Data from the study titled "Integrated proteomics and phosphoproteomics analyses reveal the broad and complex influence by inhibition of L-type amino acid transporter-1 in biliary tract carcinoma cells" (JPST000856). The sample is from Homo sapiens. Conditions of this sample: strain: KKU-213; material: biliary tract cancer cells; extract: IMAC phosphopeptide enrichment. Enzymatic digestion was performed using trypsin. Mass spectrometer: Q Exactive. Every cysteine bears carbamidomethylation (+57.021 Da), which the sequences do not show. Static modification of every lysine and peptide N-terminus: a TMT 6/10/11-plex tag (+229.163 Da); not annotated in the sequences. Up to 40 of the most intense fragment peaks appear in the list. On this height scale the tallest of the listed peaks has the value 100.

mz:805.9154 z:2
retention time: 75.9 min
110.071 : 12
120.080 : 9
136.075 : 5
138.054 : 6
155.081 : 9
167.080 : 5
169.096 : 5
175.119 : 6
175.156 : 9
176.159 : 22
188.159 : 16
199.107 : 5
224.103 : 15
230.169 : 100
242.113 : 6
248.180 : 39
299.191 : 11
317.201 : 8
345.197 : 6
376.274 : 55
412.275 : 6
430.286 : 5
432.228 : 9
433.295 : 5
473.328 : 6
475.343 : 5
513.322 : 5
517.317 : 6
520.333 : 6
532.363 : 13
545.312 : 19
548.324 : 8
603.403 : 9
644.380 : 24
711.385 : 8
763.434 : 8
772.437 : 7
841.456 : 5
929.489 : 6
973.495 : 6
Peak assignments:
  376.27 y1
  548.32 y3
  711.39 y4
  929.49 y6
  317.20 b1
  430.29 b2
  412.28 b2-H2O
  513.32 b3-H3PO4
  120.08 Imm-F
  136.08 Imm-Y
  230.17 cleaved tag
Putative IDs:
  SLT[Phospho]AAFYGDK - 95%
Error: +0.2 ppm; Share of listed intensity explained: 42%; Backbone bonds with an ion: 6 of 9; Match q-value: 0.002; Taxon: Homo sapiens; Order taken from the database: T3-A4, A5-F6, G8-D9